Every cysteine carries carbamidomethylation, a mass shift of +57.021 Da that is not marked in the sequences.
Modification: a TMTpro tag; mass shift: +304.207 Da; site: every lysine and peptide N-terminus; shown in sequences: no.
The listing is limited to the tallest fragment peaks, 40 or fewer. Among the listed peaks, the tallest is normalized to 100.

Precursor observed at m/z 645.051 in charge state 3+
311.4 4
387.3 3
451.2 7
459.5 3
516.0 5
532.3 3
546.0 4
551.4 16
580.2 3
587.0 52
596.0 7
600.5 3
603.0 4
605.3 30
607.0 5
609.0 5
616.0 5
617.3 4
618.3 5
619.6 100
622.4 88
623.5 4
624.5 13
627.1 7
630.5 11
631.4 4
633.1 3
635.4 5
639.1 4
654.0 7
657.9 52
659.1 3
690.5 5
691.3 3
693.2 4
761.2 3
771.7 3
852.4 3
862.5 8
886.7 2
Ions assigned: 690.5 (y4) | 862.5 (b7) | 551.4 (b10 2+ +PAA) | 587.0 (b11 2+ +A) | 622.4 (b12 2+ +A) | 619.6 (y3 or b4) | 657.9 (y12 2+ or b13 2+)
Assignment: AAATTAAPAAAAAPAK, probability 0.70
Precursor neutral mass: 1932.131 Da

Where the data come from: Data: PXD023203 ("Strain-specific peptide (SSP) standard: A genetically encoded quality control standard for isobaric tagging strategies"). Origin (species): Mus musculus. Sample conditions: material: liver; mixed channels: liver from 8 mouse strains (129S1/SvImJ, A/J, C57BL/6J, CAST/EiJ, NOD/ShiLtJ, NZO/HlLtJ, PWK/PhJ, WSB/EiJ). Digestion enzyme: trypsin. Spectra from Orbitrap Eclipse, fragmentation method CID. Fragment masses are of low resolution, good to about 0.5 m/z.